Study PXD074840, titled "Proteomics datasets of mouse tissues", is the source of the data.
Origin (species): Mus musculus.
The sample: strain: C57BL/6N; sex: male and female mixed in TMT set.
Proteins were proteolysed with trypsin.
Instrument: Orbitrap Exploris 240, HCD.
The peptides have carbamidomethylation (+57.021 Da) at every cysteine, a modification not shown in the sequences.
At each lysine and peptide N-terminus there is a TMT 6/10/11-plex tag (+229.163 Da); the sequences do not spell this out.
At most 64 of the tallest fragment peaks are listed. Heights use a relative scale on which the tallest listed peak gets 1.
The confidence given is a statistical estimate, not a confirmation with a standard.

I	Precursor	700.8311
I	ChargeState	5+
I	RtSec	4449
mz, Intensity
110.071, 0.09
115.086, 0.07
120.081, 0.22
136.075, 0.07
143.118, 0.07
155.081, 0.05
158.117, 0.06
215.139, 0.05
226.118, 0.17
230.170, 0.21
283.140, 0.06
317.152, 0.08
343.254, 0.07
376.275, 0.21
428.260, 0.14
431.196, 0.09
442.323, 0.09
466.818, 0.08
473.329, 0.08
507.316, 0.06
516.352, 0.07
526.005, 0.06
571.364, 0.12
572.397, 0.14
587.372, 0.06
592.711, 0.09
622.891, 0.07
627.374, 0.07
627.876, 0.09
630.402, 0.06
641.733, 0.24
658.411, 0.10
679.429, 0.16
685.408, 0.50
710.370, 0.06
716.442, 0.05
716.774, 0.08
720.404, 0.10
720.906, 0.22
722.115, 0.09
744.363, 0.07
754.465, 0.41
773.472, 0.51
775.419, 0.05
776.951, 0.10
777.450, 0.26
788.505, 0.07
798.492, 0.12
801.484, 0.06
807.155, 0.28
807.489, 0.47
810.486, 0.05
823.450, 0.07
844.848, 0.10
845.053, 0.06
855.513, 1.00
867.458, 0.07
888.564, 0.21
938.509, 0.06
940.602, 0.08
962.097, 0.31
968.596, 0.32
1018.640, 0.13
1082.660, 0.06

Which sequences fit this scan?
IVENLGILTGPQLFSLNKEELKK
Chance of being right: 0.99

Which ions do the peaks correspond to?
- imm F, 120.081
- internal-GP, 155.081
- internal-LT, 215.139
- internal-PQ, 226.118
- whole tag, 230.170
- internal-GPQ, 283.140
- b1, 343.254
- y1, 376.275
- b2, 442.323
- y7^3, 526.005
- b3, 571.364
- y9^3, 592.711
- y10^3, 641.733
- y11^3, 679.429
- b4, 685.408
- y12^3, 722.115
- y13^3, 754.465
- y14^3, 773.472
- y7^2, 788.505
- b5, 798.492
- y15^3, 807.155
- y15^3 13C, 807.489
- y16^3, 844.848
- y8^2, 845.053
- b6, 855.513
- y9^2, 888.564
- a7, 940.602
- y10^2, 962.097
- b7, 968.596
- y11^2, 1018.640
- y12^2, 1082.660

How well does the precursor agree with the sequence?
The error is -0.3 ppm, given a calculated m/z of 700.8313.